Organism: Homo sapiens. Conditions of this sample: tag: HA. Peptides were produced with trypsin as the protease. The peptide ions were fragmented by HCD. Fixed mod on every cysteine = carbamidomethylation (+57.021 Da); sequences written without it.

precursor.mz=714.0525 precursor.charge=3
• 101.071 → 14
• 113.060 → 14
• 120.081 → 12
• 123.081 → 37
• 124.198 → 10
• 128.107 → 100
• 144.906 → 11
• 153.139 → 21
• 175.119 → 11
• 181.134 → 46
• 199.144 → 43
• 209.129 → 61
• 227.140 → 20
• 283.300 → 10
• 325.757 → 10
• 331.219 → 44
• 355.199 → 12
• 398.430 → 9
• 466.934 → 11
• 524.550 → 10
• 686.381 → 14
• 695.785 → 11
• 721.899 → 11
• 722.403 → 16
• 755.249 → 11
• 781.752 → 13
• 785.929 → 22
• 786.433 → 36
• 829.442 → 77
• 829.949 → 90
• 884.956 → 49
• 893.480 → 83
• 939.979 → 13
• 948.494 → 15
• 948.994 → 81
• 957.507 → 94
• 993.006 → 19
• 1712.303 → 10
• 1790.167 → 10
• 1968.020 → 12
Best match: [Acetyl]-LAQQSQALQELISELDRR
Estimated probability: 0.99
PTMs: acetylation on the N-terminus; Explained intensity: 78%; Cleavages seen: 9 of 17; Source protein: E3 ubiquitin-protein ligase TRIM21 (TRIM21, P19474); Residues: 218-235; Organism: Homo sapiens; Neutral mass: 2139.136 Da
Fragment assignments: imm Q (101.071), a1 (128.107), y1 (175.119), a2 (199.144), b2-H2O (209.129), b2 (227.140), y2 (331.219), b3 (355.199), y11^2 (686.381), y12^2 (721.899), y12^2 iso1 (722.403), y13^2 (785.929), y13^2 iso1 (786.433), y14^2 (829.442), y14^2 iso1 (829.949), y15-NH3^2 (884.956), y15^2 (893.480), y16-H2O^2 (948.494), y16-NH3^2 (948.994), y16^2 (957.507), y17^2 (993.006), y17-NH3 (1968.020)